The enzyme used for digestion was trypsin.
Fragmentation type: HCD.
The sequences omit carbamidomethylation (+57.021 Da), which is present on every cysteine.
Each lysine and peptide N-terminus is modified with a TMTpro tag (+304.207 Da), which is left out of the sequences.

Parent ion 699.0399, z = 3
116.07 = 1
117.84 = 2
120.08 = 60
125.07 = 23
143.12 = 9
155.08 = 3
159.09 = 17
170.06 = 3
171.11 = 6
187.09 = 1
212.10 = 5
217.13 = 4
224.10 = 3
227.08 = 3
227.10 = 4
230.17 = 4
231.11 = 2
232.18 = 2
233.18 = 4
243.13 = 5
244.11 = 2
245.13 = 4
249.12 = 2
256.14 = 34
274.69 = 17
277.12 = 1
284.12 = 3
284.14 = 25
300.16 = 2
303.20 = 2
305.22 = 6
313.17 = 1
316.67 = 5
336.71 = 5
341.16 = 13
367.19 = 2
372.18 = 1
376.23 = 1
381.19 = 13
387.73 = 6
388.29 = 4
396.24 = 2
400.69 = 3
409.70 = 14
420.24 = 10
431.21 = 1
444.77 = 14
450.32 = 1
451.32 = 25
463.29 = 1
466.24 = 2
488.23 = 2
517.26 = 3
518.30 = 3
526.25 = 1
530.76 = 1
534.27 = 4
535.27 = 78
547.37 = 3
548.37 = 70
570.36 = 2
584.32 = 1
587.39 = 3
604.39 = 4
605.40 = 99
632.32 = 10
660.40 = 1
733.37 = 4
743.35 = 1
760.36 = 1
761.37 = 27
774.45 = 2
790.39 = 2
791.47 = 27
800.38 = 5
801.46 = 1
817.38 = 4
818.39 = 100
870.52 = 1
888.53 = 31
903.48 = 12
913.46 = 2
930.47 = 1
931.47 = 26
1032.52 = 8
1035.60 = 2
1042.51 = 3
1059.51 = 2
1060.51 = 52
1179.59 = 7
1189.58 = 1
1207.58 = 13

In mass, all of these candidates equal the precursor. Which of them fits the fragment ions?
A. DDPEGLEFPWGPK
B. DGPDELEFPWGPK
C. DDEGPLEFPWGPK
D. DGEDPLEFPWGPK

Option A: DDPEGLEFPWGPK. b and y ions matched in the spectrum: 19 for A, 16 for B, 17 for C and 16 for D.

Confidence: 0.99
Fragment annotation: y1 451.32 | y2 548.37 | y2++ 274.69 | y3 605.40 | y3++ 303.20 | y4 791.47 | y4++ 396.24 | y5 888.53 | y5++ 444.77 | y6 1035.60 | y6++ 518.30 | b1 420.24 | b2 535.27 | b3 632.32 | b4 761.37 | b5 818.39 | b6 931.47 | b7 1060.51 | b8 1207.58 | y3-H2O 587.39 | y4-NH3 774.45 | y4-NH3++ 387.73 | b2-H2O 517.26 | b4-H2O 743.35 | b5-H2O 800.38 | b6-H2O 913.46 | b7-H2O 1042.51 | b8-H2O 1189.58 | a4 733.37 | a5 790.39 | a6 903.48 | a7 1032.52 | a8 1179.59 | internal-GL-CO 143.12 | internal-GP 155.08 | internal-GL 171.11 | internal-FP-CO 217.13 | internal-PE 227.10 | internal-LE 243.13 | internal-WG 244.11 | internal-FP 245.13 | internal-EF-CO 249.12 | internal-PW-CO 256.14 | internal-EF 277.12 | internal-PEG 284.12 | internal-PW 284.14 | internal-EGL 300.16 | internal-PWG 341.16 | internal-FPW 431.21 | internal-FPWG 488.23 | internal-PEGLE 526.25 | imm. F 120.08 | imm. W 159.09 | intact tag 305.22